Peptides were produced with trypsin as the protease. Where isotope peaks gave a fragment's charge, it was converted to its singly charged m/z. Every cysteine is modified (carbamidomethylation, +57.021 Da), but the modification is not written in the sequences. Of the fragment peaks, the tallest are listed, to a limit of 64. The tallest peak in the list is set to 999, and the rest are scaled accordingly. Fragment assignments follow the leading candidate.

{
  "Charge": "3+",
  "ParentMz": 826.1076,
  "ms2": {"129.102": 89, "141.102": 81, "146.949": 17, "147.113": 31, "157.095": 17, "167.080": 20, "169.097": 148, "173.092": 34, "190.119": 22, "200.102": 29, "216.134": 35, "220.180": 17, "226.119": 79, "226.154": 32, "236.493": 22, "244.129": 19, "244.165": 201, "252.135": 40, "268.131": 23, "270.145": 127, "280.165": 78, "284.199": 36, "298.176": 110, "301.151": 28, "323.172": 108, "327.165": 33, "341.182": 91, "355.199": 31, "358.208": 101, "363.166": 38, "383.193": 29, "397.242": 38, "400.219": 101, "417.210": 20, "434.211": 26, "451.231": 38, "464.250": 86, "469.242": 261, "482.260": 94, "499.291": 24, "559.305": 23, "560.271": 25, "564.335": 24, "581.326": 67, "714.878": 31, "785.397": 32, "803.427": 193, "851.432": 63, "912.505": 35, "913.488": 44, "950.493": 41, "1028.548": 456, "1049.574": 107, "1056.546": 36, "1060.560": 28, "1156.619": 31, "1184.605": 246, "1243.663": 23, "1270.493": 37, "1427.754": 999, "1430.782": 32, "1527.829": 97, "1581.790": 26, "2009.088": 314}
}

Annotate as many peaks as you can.
147.113  y1+
244.165  y2+
559.305  y5+
803.427  y7+
1028.548  y9+
1156.619  y10+
1243.663  y11+
1427.754  y13+
912.505  y17++
169.097  b2+
270.145  b3+
341.182  b4+
469.242  b5+
851.432  b9+
950.493  b10+
1049.574  b11+
129.102  y1-H2O+
226.154  y2-H2O+
355.199  y3-H2O+
913.488  y8-H2O+
252.135  b3-H2O+
323.172  b4-H2O+
451.231  b5-H2O+
1430.782  b15-H2O+
1527.829  b16-H2O+
141.102  a2+
173.092  int AT
200.102  int AQ
216.134  int SK
226.119  int QP
244.129  int ATA
280.165  int PTV-H2O
298.176  int PTV
301.151  int TAQ
383.193  int PSPT
397.242  int PTVV
400.219  int PSSK
482.260  int PSPTV
560.271  int PFSVE
581.326  int PSPTVV

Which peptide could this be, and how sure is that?
PATAQPSPTVVPSSKPQPFSVEPK, high

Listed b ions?
b2, b3, b4, b5, b9, b10 and b11.

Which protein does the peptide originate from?
Nuclear pore complex protein Nup214 (LOC113491935, A0A7E5V9H4, Trichoplusia ni), residues 988 to 1011.

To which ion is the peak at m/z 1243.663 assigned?
m/z 1243.663: y11+, the last 11 residues (SKPQPFSVEPK), charge 1+.

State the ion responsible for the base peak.
m/z 1427.754 is labelled y13+, which refers to the last 13 residues (PSSKPQPFSVEPK), charge 1+.